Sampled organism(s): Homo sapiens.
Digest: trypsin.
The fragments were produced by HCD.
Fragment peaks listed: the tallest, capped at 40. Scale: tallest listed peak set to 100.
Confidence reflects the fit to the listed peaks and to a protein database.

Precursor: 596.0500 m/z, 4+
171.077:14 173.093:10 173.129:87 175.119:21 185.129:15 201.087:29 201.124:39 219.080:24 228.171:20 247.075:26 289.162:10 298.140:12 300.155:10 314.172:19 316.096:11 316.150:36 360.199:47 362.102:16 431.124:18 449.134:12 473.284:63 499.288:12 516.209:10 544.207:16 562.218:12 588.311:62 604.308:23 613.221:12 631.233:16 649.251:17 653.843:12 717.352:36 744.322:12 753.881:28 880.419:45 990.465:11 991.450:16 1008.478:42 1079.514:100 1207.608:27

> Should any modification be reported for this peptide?
Nope.

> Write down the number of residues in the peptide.
Residues: 21.

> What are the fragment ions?
y1	175.12
y2	289.16
y3	360.20
y4	473.28
y5	588.31
y6	717.35
y7	880.42
y8	1008.48
y9	1079.51
y10	1207.61
y10²⁺	604.31
y11²⁺	653.84
y13²⁺	753.88
b2	201.12
b3	316.15
b5	562.22
b6	649.25
y8-H2O	990.47
y8-NH3	991.45
b3-H2O	298.14
b5-H2O	544.21
b7-H2O	744.32
a2	173.13
int(AE-CO)	173.09
int(IA)	185.13
int(AE)	201.09
int(DM-CO)	219.08
int(VK)	228.17
int(DM)	247.08
int(AEV)	300.16
int(IAE)	314.17
int(DMD)	362.10
int(DMDS)	449.13

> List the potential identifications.
* SLDMDSIIAEVKAQYEDIANR, 99%

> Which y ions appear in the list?
y1, y2, y3, y4, y5, y6, y7, y8, y9, y10, y11 and y13.

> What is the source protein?
Keratin, type II cytoskeletal 8 (KRT8, P05787), residues 253 to 273.